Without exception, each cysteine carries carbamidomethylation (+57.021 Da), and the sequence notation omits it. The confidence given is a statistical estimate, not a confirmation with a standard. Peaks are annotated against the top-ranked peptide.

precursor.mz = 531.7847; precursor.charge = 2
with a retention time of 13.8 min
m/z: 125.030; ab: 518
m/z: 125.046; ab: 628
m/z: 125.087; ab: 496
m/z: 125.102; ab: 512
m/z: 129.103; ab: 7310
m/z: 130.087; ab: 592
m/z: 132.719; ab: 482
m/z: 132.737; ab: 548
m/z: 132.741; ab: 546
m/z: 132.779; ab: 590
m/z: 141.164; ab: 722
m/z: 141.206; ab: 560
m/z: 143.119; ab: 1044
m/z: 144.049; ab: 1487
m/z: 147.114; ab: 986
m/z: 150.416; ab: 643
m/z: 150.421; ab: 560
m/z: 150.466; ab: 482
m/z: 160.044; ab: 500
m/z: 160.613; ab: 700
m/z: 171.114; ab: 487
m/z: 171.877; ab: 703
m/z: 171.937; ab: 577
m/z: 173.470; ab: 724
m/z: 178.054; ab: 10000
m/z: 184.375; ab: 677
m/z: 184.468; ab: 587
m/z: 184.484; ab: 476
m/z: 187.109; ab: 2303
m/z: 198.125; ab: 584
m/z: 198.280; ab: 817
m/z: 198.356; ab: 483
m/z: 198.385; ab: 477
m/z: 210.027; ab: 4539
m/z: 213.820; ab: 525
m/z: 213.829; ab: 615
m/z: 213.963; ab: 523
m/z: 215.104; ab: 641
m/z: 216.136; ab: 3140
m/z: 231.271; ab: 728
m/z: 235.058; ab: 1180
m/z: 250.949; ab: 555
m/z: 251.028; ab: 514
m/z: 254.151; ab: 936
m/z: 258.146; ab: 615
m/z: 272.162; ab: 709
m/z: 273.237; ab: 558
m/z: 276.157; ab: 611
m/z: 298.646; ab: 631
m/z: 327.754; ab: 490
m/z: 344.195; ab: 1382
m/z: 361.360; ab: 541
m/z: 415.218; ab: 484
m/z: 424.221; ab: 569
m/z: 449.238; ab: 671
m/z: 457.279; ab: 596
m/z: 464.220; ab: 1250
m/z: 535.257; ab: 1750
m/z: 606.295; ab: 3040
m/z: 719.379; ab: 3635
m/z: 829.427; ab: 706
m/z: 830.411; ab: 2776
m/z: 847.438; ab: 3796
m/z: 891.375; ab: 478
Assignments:
129.103,y1-18
130.087,y1-17
147.114,y1
198.125,b2-18
216.136,b2
258.146,y2-18
276.157,y2
344.195,b3
415.218,y8-18^2
424.221,y8^2
457.279,b4
464.220,y4
535.257,y5
606.295,y6
719.379,y7
829.427,y8-18
830.411,y8-17
847.438,y8
Leading candidate: SKQLAAGMEK
Assignment confidence: 0.99
Mods: none | Elemental formula: C44H79N13O15S | Calculated monoisotopic mass: 1061.5539 Da | Intensity explained: 43% | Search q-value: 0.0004 | Protein: Glutamate-1-semialdehyde 2,1-aminomutase (hemL, Q1Q3G1) | Position in protein: 357-366 | Taxon: Kuenenia stuttgartiensis | Precursor neutral mass: 1061.555 Da | Stretches of unproven order: S1-K2, G7-M8

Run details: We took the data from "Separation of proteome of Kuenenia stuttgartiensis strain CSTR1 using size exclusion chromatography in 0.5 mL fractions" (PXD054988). Organism of origin: Candidatus Kuenenia stuttgartensis. Conditions of this sample: run type: fraction series; strain: CSTR1; material: cell extract; extract: size exclusion fraction F18 (0.5 mL); fraction: F18. Proteolysis was carried out with trypsin. MS/MS on Orbitrap Fusion, fragmentation by HCD.